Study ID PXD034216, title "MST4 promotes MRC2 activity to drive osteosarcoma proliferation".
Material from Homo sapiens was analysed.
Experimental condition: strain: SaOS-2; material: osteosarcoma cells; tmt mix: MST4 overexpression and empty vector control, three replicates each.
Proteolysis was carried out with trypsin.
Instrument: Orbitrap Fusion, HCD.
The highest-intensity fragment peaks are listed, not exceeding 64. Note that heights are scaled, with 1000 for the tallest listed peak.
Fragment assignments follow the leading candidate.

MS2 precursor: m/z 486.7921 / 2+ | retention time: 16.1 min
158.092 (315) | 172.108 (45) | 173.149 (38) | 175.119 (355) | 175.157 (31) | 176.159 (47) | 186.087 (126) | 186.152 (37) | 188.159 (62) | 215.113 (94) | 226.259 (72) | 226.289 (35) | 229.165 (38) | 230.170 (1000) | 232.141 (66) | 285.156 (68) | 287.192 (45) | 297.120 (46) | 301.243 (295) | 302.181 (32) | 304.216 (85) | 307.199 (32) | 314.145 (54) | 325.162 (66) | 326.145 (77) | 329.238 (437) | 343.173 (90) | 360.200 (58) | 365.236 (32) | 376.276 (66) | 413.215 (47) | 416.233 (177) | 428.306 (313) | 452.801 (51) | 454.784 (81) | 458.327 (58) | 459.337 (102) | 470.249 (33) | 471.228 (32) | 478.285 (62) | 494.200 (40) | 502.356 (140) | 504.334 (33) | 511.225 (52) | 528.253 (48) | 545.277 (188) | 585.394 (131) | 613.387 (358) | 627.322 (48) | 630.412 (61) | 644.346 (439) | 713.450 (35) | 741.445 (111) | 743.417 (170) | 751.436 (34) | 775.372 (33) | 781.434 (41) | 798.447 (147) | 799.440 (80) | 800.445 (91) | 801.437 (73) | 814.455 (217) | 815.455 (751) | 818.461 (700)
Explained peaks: 175.119 [y1], 232.141 [y2], 360.200 [y3], 545.277 [y5], 644.346 [y6], 329.238 [b1], 428.306 [b2], 613.387 [b4], 741.445 [b5], 158.092 [y1-NH3], 215.113 [y2-NH3], 343.173 [y3-NH3], 470.249 [y4-H2O], 471.228 [y4-NH3], 528.253 [y5-NH3], 627.322 [y6-NH3], 781.434 [b6-NH3], 301.243 [a1], 585.394 [a4], 713.450 [a5], 285.156 [VGQ internal], 314.145 [GQQ internal], 413.215 [VGQQ internal], 230.170 [intact tag]
Best hit: [+229.1629]-VVGQQGR
Probability: 0.95
Also possible: none close
Chemical formula: C38[13C]4H74N13[15N]O12
Calculated mass: 971.5715 Da
Precursor error: -1.9 ppm
Matched intensity: 53%
Bonds covered: 5 of 6
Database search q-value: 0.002
Precursor neutral mass: 971.570 Da
Residues the ladder does not order: G3-Q4